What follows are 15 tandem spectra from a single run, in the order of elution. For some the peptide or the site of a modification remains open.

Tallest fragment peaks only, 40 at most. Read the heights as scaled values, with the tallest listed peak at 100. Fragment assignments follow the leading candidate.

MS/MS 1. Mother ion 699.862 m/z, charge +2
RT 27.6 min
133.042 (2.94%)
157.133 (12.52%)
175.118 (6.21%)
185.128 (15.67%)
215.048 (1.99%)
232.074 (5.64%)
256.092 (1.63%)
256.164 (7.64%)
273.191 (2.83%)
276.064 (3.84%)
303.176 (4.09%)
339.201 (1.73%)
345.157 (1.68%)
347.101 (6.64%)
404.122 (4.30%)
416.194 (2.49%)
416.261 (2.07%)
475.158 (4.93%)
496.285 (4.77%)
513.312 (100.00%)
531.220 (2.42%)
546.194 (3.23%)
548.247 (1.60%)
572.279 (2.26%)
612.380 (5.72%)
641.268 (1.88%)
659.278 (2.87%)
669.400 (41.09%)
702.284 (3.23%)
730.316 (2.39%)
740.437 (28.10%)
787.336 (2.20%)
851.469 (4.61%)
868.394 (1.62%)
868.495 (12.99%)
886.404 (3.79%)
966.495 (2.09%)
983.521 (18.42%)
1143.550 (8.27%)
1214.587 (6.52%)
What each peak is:
y1	175.12
y2	303.18
y3	416.26
y4	513.31
y5	612.38
y6	669.40
y7	740.44
y8	868.50
y9	983.52
y10	1143.55
y10++	572.28
y11	1214.59
b2	185.13
b3	256.16
b4	416.19
b5	531.22
b6	659.28
b7	730.32
b8	787.34
b9	886.40
y4-NH3	496.29
y8-NH3	851.47
y9-NH3	966.50
b6-H2O	641.27
b9-H2O	868.39
a2	157.13
internal AC[Carbamidomethyl]	232.07
internal C[Carbamidomethyl]D	276.06
internal PLQ	339.20
internal LAC[Carbamidomethyl]	345.16
internal AC[Carbamidomethyl]D	347.10
internal C[Carbamidomethyl]DQ	404.12
internal AC[Carbamidomethyl]DQ	475.16
imm C(cam)	133.04
Possible peptides:
* ALAC[Carbamidomethyl]DQAGVPLQR (99%)
Intensity explained: 96%; From protein: Probable M18 family aminopeptidase 2 (apeB, I7FLC6); Protein's organism: Mycolicibacterium smegmatis

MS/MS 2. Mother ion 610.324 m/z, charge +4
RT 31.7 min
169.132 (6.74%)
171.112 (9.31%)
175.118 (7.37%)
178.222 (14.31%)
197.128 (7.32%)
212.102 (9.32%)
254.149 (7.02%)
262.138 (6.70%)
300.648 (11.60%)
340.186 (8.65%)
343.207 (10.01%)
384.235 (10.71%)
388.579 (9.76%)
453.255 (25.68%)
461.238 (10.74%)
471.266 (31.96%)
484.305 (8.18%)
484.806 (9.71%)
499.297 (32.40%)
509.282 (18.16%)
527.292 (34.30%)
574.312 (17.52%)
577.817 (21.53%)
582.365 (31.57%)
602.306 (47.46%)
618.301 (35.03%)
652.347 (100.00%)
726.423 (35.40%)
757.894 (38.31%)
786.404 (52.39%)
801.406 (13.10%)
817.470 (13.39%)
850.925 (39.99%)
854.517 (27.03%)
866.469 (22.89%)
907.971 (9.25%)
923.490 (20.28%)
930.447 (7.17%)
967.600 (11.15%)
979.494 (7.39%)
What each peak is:
y1	175.12
y8	979.49
y11++	652.35
y13++	757.89
y14++	786.40
y15++	850.93
b5	527.29
b8	866.47
b9	923.49
b5-H2O	509.28
a5	499.30
internal PN	212.10
internal PLE	340.19
Possible peptides:
* RAPTTPLEGPNPARPPSNFYVR with an M+1 precursor (90%)
Intensity explained: 47%

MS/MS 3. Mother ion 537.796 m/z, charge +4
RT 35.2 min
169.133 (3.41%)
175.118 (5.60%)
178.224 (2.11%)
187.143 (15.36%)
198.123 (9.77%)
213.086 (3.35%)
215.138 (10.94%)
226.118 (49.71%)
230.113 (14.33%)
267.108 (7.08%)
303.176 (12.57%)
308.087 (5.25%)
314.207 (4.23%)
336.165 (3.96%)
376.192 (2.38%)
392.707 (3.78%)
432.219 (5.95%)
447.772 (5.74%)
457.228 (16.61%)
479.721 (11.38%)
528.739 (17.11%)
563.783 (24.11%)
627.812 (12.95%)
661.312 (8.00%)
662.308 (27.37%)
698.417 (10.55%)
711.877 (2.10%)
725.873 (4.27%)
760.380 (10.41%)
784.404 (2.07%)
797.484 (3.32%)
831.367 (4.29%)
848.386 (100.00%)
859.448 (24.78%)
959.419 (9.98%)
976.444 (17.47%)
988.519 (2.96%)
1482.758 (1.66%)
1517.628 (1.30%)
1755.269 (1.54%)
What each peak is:
y2	230.11
y6	698.42
y7	797.48
y8++	447.77
b2	267.11
b6++	336.17
b7	784.40
b7++	392.71
b8++	457.23
b10++	563.78
b10+++	376.19
b12++	627.81
b14++	725.87
y2-NH3	213.09
internal AGP	226.12
Possible peptides:
* HEPGHLIEVNAGPVLKVQPN (90%)
Intensity explained: 34%; From protein: Probable M18 family aminopeptidase 2 (apeB, I7FLC6); Protein's organism: Mycolicibacterium smegmatis

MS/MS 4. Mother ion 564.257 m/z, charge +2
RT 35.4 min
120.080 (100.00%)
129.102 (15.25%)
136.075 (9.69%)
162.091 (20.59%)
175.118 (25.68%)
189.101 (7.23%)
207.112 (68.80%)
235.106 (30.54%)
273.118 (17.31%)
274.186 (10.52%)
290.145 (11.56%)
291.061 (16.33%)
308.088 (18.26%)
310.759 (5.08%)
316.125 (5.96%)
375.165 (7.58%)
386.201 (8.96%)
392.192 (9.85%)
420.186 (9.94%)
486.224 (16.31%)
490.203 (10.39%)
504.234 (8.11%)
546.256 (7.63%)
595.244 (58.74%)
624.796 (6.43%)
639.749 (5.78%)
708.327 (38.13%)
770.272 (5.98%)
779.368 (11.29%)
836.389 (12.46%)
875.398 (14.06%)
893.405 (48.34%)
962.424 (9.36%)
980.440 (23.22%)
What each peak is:
y1	175.12
y2	290.15
y4	595.24
y5	708.33
y6	779.37
y7	836.39
y8	893.41
y9	980.44
b2	235.11
b5	420.19
y2-NH3	273.12
y3-H2O	490.20
y8-H2O	875.40
y9-H2O	962.42
a2	207.11
a5	392.19
imm F	120.08
Possible peptides:
* FSGGAISW[Dioxidation]DR (90%)
Intensity explained: 74%; From protein: LGFP repeat protein (MSMEG_2739, A0QVY4); Protein's organism: Mycolicibacterium smegmatis

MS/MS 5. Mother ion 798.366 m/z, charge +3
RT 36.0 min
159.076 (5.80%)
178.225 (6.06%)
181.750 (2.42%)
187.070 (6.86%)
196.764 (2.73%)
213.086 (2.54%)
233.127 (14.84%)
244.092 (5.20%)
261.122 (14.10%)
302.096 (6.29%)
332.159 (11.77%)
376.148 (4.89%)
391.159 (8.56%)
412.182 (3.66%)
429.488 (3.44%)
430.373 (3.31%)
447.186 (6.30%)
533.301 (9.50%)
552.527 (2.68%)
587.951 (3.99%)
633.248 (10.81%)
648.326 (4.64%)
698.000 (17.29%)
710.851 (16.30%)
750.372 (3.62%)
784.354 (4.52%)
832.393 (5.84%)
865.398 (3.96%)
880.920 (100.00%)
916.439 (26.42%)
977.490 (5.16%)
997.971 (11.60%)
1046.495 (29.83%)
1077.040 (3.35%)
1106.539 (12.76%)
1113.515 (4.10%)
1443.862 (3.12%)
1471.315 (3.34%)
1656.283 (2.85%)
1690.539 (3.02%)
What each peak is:
y5	533.30
y6	648.33
y9	977.49
y13++	710.85
y16++	832.39
y17++	880.92
y18++	916.44
y19++	997.97
y20++	1046.50
y20+++	698.00
b2	187.07
b3	302.10
b6	633.25
a2	159.08
internal DP	213.09
internal PY-CO	233.13
internal GAD	244.09
internal PY	261.12
internal PYA	332.16
internal DPY	376.15
internal ADPY	447.19
Possible peptides:
* DADPYAPGADTRADTLDDAVTSR (90%)
Intensity explained: 80%; From protein: LGFP repeat protein (MSMEG_2739, A0QVY4); Protein's organism: Mycolicibacterium smegmatis

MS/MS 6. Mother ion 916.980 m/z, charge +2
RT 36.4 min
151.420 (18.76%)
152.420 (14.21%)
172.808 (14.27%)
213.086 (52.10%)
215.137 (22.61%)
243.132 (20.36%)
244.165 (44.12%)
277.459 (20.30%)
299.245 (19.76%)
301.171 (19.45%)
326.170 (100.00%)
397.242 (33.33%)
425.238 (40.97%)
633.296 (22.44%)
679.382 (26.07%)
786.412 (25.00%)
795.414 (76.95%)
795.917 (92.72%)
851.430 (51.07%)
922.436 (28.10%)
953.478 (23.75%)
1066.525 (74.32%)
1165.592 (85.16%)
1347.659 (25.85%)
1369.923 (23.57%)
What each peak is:
y2	244.17
y6	679.38
y8	851.43
y10	1066.53
y11	1165.59
y15++	795.41
b2	243.13
y15-H2O++	786.41
a2	215.14
internal PD	213.09
internal PDL	326.17
internal PDLV	425.24
y15++ isotope	795.92
Possible peptides:
* LEPDLVVNTGDNLAHPK with an M+1 precursor (90%)
Intensity explained: 73%

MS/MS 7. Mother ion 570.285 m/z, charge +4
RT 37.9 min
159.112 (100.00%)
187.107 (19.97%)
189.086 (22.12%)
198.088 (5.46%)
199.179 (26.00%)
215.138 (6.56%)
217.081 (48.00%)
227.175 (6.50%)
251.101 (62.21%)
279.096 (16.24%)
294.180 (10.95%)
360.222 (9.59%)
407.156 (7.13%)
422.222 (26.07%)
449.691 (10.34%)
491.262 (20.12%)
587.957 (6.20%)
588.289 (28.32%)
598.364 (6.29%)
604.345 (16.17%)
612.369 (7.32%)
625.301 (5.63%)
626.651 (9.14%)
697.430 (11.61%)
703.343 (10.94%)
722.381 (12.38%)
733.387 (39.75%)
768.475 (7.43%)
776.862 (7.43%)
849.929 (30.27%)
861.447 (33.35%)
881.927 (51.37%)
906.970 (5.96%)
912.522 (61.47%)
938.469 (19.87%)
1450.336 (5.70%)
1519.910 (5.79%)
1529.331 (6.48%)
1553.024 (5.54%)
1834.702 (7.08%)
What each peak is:
y2	294.18
y6	722.38
y11++	703.34
y12++	776.86
y14++	881.93
y14+++	588.29
y15++	938.47
b2	187.11
y14-CH4SO++	849.93
a2	159.11
Possible peptides:
* SVSELPIM[Oxidation]HQDW[Trp->Kynurenin]LNGKEFK (35%)

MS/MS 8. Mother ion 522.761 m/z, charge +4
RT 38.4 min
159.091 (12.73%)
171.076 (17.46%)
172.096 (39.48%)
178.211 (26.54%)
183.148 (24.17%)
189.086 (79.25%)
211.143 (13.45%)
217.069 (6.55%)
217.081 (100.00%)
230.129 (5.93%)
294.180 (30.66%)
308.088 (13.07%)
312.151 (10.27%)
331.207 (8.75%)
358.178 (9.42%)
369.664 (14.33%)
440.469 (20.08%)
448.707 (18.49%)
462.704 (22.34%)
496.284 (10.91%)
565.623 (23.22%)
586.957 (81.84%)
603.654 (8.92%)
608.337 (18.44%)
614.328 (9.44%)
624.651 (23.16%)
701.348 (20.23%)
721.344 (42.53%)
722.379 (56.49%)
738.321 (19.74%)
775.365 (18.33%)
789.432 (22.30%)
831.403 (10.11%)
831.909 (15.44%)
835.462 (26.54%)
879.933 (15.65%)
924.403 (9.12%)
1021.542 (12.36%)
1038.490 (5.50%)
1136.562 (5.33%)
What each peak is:
y2	294.18
y5	608.34
y6	722.38
y7	835.46
y8	1021.54
y9	1136.56
y11++	701.35
y13++	831.40
y14++	879.93
y14+++	586.96
y14++++	440.47
y15+++	624.65
b2	217.08
b3-H2O	312.15
a2	189.09
internal LP-CO	183.15
internal LP	211.14
internal PIM[Oxidation]	358.18
internal PIM[Oxidation]HQD	738.32
imm W	159.09
y13++ isotope	831.91
Possible peptides:
* SELPIM[Oxidation]HQDWLNGKEFK (98%)
Intensity explained: 65%

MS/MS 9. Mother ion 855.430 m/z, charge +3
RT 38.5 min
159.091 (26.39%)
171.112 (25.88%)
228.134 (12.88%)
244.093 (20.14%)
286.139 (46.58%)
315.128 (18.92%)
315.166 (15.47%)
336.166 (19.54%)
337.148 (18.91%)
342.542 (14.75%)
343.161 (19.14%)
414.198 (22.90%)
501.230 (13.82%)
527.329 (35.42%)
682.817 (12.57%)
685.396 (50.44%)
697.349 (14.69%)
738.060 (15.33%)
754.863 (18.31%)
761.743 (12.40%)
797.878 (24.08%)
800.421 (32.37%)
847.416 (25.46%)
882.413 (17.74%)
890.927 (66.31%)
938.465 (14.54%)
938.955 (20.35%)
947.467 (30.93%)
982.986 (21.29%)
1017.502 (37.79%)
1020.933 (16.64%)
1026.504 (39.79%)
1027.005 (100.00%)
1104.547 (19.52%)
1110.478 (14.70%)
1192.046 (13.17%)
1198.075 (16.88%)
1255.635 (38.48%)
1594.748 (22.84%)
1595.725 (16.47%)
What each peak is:
y5	527.33
y7	685.40
y8	800.42
y13	1255.64
y16	1594.75
y16++	797.88
y17++	847.42
y18++	890.93
y19++	947.47
y20++	982.99
y21++	1026.50
y23++	1104.55
b2	171.11
b3	286.14
b5	414.20
y18-NH3++	882.41
y19-H2O++	938.47
y19-NH3++	938.96
y21-H2O++	1017.50
internal NL	228.13
internal DAG	244.09
internal AGVS	315.17
internal NLD	343.16
Possible peptides:
* AVDAGVSAISVSN[Deamidated]HGGNNLDGTPAAIR (85%)
Intensity explained: 64%

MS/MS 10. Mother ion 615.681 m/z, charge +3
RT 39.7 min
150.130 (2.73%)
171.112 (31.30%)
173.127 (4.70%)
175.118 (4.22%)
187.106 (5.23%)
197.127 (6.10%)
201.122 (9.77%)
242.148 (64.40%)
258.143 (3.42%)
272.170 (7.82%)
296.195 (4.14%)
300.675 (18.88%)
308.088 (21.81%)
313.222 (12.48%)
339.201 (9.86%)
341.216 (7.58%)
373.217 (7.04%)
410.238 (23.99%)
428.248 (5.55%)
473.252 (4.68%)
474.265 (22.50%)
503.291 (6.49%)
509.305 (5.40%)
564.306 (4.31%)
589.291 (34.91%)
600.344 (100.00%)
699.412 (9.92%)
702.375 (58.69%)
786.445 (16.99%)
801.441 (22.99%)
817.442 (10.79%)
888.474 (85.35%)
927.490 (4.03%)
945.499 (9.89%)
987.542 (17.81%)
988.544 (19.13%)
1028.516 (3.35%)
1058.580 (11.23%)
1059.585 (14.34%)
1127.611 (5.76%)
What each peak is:
y1	175.12
y5	503.29
y6	600.34
y6++	300.68
y7	699.41
y8	786.45
b2	201.12
b7	817.44
b8	945.50
b8++	473.25
b9	1058.58
b8-H2O	927.49
b10-H2O	1127.61
b10-H2O++	564.31
a2	173.13
internal AIG	242.15
internal VQL	341.22
internal VQLS	428.25
b9 isotope	1059.59
Possible peptides:
* VTEKYPVQLSVPSAIGR with an M+1 precursor (99%)
Intensity explained: 44%

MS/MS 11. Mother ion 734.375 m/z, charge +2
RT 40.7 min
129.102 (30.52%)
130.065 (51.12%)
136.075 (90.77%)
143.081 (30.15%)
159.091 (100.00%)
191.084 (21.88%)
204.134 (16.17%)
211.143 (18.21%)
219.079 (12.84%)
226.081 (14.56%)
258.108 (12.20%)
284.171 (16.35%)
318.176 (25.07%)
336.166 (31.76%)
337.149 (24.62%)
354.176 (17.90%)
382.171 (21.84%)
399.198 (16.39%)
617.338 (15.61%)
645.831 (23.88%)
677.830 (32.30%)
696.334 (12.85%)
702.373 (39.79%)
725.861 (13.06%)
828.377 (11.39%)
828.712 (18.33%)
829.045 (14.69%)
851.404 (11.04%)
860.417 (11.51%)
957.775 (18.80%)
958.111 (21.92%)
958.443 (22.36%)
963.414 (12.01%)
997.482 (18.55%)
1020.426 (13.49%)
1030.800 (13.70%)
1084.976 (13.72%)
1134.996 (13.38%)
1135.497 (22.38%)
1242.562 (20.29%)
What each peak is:
y2	204.13
y3	318.18
y5	617.34
y7	860.42
y8	997.48
y11++	677.83
b2	211.14
b7	851.40
y1-H2O	129.10
y11-CH4SO++	645.83
prec-CH4SO++	702.37
prec-NH3++	725.86
imm W	159.09
Possible peptides:
* LPIM[Oxidation]HQDWLNGK (99%)
Intensity explained: 38%

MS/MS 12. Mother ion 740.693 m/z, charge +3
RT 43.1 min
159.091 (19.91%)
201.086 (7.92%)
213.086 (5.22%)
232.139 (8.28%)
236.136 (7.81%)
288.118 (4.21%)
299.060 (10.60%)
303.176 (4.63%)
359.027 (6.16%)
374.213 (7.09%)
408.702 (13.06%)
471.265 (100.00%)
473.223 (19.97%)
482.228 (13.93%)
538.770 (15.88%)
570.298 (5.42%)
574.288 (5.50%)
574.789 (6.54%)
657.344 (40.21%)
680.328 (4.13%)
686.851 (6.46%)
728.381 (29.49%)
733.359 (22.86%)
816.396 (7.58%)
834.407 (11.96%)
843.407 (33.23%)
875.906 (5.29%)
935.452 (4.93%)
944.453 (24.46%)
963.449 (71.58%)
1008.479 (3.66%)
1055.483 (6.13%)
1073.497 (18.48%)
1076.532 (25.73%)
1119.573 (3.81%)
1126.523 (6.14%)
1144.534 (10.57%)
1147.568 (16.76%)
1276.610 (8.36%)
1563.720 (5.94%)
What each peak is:
y2	232.14
y3	303.18
y4	374.21
y5	471.27
y5++	236.14
y6	657.34
y7	728.38
y8	843.41
y9	944.45
y10	1073.50
y11	1144.53
b5	570.30
b6	733.36
b7	834.41
b8	963.45
b8++	482.23
b9	1076.53
b9++	538.77
b10	1147.57
b10++	574.29
b11	1276.61
b14	1563.72
y10-H2O	1055.48
y11-H2O	1126.52
b7-H2O	816.40
b7-H2O++	408.70
b8-H2O++	473.22
b12-H2O++	680.33
a8	935.45
a10	1119.57
internal AE	201.09
internal TDA	288.12
imm W	159.09
b10++ isotope	574.79
Possible peptides:
* [Carbamidomethyl]-LRDAGYTELAETDAWPAAGR (65%)

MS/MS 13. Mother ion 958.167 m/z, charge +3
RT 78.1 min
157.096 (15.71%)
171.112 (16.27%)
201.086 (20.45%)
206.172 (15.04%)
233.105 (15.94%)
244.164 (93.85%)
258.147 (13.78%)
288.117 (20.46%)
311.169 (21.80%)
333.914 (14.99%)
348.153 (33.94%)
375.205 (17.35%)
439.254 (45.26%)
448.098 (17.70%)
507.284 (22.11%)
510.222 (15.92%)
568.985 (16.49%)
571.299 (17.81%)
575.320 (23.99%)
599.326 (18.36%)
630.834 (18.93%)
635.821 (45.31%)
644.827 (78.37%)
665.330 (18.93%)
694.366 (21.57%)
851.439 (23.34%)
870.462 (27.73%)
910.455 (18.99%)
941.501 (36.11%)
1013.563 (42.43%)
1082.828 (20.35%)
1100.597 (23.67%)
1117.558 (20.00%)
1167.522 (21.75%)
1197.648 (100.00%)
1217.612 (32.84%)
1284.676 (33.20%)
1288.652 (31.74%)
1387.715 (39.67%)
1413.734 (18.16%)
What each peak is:
y2	244.16
y3	375.21
y5	575.32
y9	1013.56
y9++	507.28
y10	1100.60
y11	1197.65
y11++	599.33
y12	1284.68
y13	1413.73
b2	171.11
b9	941.50
b11	1217.61
b12	1288.65
b12++	644.83
b13	1387.72
b13++	694.37
b4-H2O	311.17
b12-H2O++	635.82
internal EA	201.09
internal AES	288.12
internal FEA	348.15
internal PLLD	439.25
Possible peptides:
* GLGTLDREVFEAVAESPSPLLDSLMPK with an M+1 precursor (99%)
Intensity explained: 73%; From protein: Phosphoesterase PA-phosphatase related protein (MSMEI_0618, I7G3N2); Protein's organism: Mycolicibacterium smegmatis

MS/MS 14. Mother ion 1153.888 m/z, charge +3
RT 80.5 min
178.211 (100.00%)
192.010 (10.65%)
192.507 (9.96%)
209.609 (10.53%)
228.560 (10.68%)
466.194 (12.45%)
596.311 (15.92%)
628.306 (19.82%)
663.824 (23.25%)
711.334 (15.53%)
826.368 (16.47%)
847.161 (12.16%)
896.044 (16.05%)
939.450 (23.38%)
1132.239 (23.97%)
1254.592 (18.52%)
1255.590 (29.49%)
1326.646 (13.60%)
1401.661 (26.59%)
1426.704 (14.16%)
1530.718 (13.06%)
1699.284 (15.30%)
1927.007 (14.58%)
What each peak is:
y6	596.31
y7	711.33
y8	826.37
y9	939.45
y12	1254.59
y13	1401.66
b11	1255.59
b11++	628.31
b12	1326.65
b12++	663.82
Possible peptides:
* IGDQTNTHFLQAVLDEFGAFDTVLDDGGHTPK with an M+1 precursor (90%)
Intensity explained: 43%

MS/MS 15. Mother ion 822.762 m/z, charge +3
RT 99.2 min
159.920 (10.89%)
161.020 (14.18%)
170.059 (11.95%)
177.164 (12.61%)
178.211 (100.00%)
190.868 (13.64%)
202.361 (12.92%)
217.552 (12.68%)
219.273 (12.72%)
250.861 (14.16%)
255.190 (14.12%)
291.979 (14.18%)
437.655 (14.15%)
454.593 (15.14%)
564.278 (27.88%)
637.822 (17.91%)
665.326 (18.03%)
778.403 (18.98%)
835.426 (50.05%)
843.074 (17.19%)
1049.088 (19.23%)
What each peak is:
y4	564.28
y5	665.33
y6	778.40
y7	835.43
Possible peptides:
* IVGFDVDLMNAVAATLGLTPEYR with an M+1 precursor (55%)

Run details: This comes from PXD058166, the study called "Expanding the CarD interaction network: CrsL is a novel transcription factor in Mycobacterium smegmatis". Taxon: Mycolicibacterium smegmatis. The sample: material: cells; genotype: ApeB-FLAG; treatment: anhydrotetracycline induction; dose: 10 ng/mL anhydrotetracycline; time: stationary phase (24 h); medium: Middlebrook 7H9 with 0.2% glycerol and 0.05% Tween 80; extract: anti-FLAG immunoprecipitation eluate. Peptides were generated by digestion with trypsin. Fragmentation was carried out by HCD, with Orbitrap Fusion Lumos as the instrument.